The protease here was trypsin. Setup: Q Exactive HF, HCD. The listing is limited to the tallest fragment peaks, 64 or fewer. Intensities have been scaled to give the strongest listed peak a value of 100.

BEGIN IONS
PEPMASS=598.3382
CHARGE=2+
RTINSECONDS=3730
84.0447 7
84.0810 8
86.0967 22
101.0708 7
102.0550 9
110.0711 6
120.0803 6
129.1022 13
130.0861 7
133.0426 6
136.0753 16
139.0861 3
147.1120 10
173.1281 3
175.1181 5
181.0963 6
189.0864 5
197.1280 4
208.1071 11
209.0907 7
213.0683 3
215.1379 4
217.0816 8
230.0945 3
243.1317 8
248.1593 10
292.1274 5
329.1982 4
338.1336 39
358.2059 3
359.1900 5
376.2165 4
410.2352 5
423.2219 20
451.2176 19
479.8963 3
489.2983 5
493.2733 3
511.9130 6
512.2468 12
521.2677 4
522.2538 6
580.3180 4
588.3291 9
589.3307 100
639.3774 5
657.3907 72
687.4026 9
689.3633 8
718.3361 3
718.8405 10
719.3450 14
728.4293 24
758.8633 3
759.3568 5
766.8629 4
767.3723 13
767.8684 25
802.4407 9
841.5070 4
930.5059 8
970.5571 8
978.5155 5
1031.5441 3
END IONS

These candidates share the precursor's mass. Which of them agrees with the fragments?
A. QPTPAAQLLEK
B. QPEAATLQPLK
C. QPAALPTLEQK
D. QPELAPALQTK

Option: D; peptide: QPELAPALQTK. Number of matched b and y ions: 2 for A, 3 for B, 3 for C and 9 for D.

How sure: firm, 99%
Explained peaks:
m/z 84.0447: imm E-H2O
m/z 84.0810: imm K-NH3
m/z 86.0967: imm L/I
m/z 101.0708: a1
m/z 102.0550: imm E
m/z 129.1022: y1-H2O
m/z 130.0861: y1-NH3
m/z 147.1120: y1
m/z 208.1071: b2-H2O
m/z 209.0907: b2-NH3
m/z 215.1379: EL-CO internal
m/z 243.1317: EL internal
m/z 248.1593: y2
m/z 329.1982: y6^2
m/z 338.1336: b3-NH3
m/z 358.2059: y3-H2O
m/z 359.1900: y3-NH3
m/z 376.2165: y3
m/z 410.2352: PALQ internal
m/z 451.2176: b4-NH3
m/z 489.2983: y4
m/z 521.2677: b5-H2O
m/z 522.2538: b5-NH3
m/z 589.3307: precursor-H2O^2
m/z 639.3774: y6-H2O
m/z 657.3907: y6
m/z 689.3633: b7-H2O
m/z 728.4293: y7
m/z 802.4407: b8-H2O
m/z 841.5070: y8
m/z 930.5059: b9-H2O
m/z 970.5571: y9
m/z 1031.5441: b10-H2O